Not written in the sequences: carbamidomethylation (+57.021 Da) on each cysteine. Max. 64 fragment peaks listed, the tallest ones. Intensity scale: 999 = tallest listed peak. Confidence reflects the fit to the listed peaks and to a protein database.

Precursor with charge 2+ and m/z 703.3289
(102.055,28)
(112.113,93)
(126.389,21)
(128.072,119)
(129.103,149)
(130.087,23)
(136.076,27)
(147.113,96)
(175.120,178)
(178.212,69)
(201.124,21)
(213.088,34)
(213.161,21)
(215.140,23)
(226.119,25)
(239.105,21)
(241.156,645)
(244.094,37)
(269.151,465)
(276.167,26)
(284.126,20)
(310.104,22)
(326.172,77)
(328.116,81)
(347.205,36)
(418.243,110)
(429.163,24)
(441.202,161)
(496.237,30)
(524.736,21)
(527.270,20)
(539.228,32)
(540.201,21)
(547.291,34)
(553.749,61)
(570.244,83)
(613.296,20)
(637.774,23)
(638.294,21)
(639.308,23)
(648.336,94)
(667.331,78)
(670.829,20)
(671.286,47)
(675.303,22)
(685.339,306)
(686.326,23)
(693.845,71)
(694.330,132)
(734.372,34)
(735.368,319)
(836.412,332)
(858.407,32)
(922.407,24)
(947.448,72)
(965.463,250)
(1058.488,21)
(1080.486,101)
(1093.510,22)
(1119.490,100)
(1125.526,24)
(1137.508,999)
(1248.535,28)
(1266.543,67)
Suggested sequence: [Delta:H(2)C(2)]-IEGDETSTEAATR
Assignment confidence: likely, 80%
Ion assignments:
| m/z | ion |
|---|---|
| 102.055 | immonium E |
| 112.113 | a1 |
| 175.120 | y1 |
| 241.156 | a2 |
| 269.151 | b2 |
| 276.167 | y2 |
| 326.172 | b3 |
| 347.205 | y3 |
| 418.243 | y4 |
| 441.202 | b4 |
| 547.291 | y5 |
| 570.244 | b5 |
| 648.336 | y6 |
| 671.286 | b6 |
| 694.330 | precursor-18^2 |
| 735.368 | y7 |
| 836.412 | y8 |
| 947.448 | y9-18 |
| 965.463 | y9 |
| 1080.486 | y10 |
| 1119.490 | y11-18 |
| 1137.508 | y11 |
| 1248.535 | y12-18 |
| 1266.543 | y12 |

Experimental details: Conditions of this sample: run type: standard; material: synthetic tryptic peptide pool. MS instrument: Orbitrap Fusion ETD | fragmentation: HCD. The sample consists of synthetic peptides.